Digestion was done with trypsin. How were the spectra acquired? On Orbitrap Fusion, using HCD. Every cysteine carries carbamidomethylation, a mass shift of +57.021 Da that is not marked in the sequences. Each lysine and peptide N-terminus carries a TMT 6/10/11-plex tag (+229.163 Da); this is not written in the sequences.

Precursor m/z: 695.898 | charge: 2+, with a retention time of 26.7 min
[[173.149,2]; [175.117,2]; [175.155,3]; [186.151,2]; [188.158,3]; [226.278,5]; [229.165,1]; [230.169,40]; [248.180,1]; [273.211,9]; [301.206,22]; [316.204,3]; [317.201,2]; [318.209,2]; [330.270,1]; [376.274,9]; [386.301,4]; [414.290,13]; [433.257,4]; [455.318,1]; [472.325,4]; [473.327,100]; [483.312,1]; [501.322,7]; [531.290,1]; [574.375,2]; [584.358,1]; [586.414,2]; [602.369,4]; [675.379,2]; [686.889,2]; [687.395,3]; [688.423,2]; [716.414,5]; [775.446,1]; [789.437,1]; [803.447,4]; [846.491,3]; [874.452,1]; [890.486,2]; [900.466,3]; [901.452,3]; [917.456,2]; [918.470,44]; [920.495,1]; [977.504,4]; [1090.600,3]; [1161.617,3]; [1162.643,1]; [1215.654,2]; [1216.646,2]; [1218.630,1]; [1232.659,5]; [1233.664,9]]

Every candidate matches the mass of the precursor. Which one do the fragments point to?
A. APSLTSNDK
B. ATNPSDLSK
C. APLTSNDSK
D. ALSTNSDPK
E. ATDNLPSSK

(D)
For the b and y ions, the match counts are 3 for A, 3 for B, 3 for C, 14 for D and 3 for E.

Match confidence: 99%
Assigned peaks: 376.274 is y(1) +K, 473.327 is y(2) +P, 675.379 is y(4) +SD, 789.437 is y(5) +N, 890.486 is y(6) +T, 977.504 is y(7) +S, 1090.600 is y(8) +L, 301.206 is b(1) +A, 414.290 is b(2) +L, 501.322 is b(3) +S, 602.369 is b(4) +T, 716.414 is b(5) +N, 803.447 is b(6) +S, 918.470 is b(7) +D, 455.318 is y(2)-H2O, 483.312 is b(3)-H2O, 584.358 is b(4)-H2O, 900.466 is b(7)-H2O, 901.452 is b(7)-NH3, 273.211 is a(1), 386.301 is a(2), 574.375 is a(4), 775.446 is a(6), 686.889 is precursor-H2O++, 687.395 is precursor-NH3++, 230.169 is intact tag